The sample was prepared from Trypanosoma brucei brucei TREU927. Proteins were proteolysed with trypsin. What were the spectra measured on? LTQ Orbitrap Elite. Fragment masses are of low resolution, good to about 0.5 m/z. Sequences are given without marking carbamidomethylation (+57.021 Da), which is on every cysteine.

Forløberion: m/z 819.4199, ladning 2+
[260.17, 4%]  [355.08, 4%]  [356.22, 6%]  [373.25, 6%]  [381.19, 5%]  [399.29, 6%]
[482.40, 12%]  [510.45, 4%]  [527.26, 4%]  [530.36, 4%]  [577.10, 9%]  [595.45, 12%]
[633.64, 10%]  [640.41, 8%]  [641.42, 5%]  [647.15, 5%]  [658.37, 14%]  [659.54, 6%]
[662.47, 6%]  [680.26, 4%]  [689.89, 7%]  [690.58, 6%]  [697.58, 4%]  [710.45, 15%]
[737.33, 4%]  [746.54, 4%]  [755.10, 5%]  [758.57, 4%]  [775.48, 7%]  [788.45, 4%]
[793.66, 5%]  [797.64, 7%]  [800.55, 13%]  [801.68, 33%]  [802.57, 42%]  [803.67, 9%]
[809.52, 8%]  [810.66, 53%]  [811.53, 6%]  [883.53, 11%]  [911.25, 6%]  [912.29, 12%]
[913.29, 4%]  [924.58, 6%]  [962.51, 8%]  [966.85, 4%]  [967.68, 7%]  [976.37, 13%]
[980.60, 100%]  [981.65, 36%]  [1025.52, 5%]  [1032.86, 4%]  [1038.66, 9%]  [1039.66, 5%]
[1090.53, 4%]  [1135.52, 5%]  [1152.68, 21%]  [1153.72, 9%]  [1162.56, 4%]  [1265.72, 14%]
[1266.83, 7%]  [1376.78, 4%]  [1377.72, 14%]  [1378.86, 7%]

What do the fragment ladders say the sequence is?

The precursor ion at m/z 819.4199 carries charge 2+, so its neutral mass is 1636.825 Da.

y ladder from the C-terminus, baseline water + proton = 19.018:
y ion 381.19: +362.17 = an unresolved gap
y ion 482.40: +101.21 = T
y ion 595.45: +113.05 = L/I
y ion 710.45: +115.00 = D
y ion 809.52: +99.07 = V
y ion 924.58: +115.06 = D
y ion 1038.66: +114.08 = N
y ion 1152.68: +114.02 = N
y ion 1265.72: +113.04 = L/I
Taking the last y ion from MH+ leaves 372.11 = a mass that would fit W + W

Take a proton (1.007) as the start and read the b series from the N-terminus:
b2 260.17: +259.16 = a gap, perhaps C(+57.02) + V, or K/Q + M
b3 373.25: +113.08 = L/I

Together the steps give [259.16]LLNNDVDLT[362.17], with each open stretch written as its mass. I and L are not distinguished.

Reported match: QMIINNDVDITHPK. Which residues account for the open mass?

259.16 = QM (calculated 259.099)
362.17 = HPK (calculated 362.207)
Calculated mass 1636.824 Da; observed 1636.825 Da.

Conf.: near certain, 99%
Matched peaks: 260.17 b2; 356.22 b3-17; 373.25 b3; 381.19 y3; 482.40 y4; 577.10 y10^2+; 595.45 y5; 633.64 y11^2+; 710.45 y6; 809.52 y7; 810.66 prec-18^2+; 924.58 y8; 1025.52 b9-18; 1038.66 y9; 1039.66 y9 isotope; 1135.52 y10-17; 1152.68 y10; 1153.72 y10 isotope; 1265.72 y11; 1266.83 y11 isotope; 1376.78 b12-18; 1377.72 b12-17